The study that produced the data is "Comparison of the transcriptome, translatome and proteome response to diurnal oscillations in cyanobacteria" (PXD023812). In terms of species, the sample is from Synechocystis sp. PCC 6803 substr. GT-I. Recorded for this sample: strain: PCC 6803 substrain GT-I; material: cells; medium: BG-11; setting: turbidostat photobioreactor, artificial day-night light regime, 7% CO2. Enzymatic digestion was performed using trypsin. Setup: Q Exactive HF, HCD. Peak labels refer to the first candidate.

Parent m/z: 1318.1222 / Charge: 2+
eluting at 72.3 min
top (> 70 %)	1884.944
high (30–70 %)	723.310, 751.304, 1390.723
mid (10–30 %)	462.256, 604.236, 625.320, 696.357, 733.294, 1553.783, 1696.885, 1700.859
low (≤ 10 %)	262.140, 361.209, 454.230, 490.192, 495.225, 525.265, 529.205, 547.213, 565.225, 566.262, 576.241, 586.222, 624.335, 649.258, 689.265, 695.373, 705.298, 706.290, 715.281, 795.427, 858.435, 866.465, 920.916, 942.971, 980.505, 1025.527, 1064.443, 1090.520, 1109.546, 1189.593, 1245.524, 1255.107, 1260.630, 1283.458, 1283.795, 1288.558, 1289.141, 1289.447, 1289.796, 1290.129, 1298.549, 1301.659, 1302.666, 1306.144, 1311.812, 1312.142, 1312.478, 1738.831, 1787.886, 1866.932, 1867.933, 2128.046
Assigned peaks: y2 262.140 | y3 361.209 | y4 462.256 | y5 625.320 | y6 696.357 | y7 795.427 | y8 866.465 | y9 980.505 | y10 1109.546 | y13 1390.723 | y14 1553.783 | y15 1700.859 | y16 1787.886 | y17 1884.944 | y17(2+) 942.971 | y19 2128.046 | b6 565.225 | b7 751.304 | b11 1245.524 | y12-17 1302.666 | y17-18 1866.932 | y17-17 1867.933 | b5-18 490.192 | b6-18 547.213 | b7-18 733.294 | b10-18 1064.443 | b12-18 1298.549 | a7 723.310 | internal-PLEN 454.230 | internal-PSFY 495.225 | internal-PLENA 525.265 | internal-PSFYA 566.262 | internal-PLENAV 624.335
Suggested sequence: FN[+0.9840]SGTGWPSFYAPLENAVAYTVDK [fairly confident]
Error: +0.8 ppm
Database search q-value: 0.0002
Taxon: Synechocystis sp.
Order not fixed by the main ion series: F1-T5, A12-L14, D23-K24